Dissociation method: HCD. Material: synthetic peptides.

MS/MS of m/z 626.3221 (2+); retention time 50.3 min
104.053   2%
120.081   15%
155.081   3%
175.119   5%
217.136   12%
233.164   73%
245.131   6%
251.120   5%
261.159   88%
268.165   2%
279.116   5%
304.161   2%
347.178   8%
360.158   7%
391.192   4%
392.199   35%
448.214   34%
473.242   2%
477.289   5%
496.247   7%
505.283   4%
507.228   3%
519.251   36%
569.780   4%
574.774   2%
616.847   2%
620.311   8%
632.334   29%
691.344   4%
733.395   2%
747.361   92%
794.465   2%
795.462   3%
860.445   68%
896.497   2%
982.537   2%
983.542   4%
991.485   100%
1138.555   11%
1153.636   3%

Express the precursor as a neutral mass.
The value is 1250.630 Da, the product of (m/z − 1.00728) and 2.

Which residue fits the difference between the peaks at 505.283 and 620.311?
The gap equals 115.028 and corresponds to aspartate (D), which has a residue mass of 115.027.

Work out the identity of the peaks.
175.119 = y1 +R; 304.161 = y2 +E; 391.192 = y3 +S; 448.214 = y4 +G; 519.251 = y5 +A; 632.334 = y6 +L; 747.361 = y7 +D; 860.445 = y8 +I; 991.485 = y9 +M; 496.247 = y9++; 1138.555 = y10 +F; 569.780 = y10++; 261.159 = b2 +LF; 392.199 = b3 +M; 505.283 = b4 +I; 620.311 = b5 +D; 733.395 = b6 +L; 233.164 = a2; 477.289 = a4; 217.136 = internal MI-CO; 245.131 = internal MI; 251.120 = internal FM-CO; 279.116 = internal FM; 360.158 = internal MID; 473.242 = internal MIDL; 507.228 = internal FMID; 104.053 = imm M; 120.081 = imm F

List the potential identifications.
LFMIDLAGSER
Estimated confidence: 0.99

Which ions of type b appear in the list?
b2, b3, b4, b5 and b6.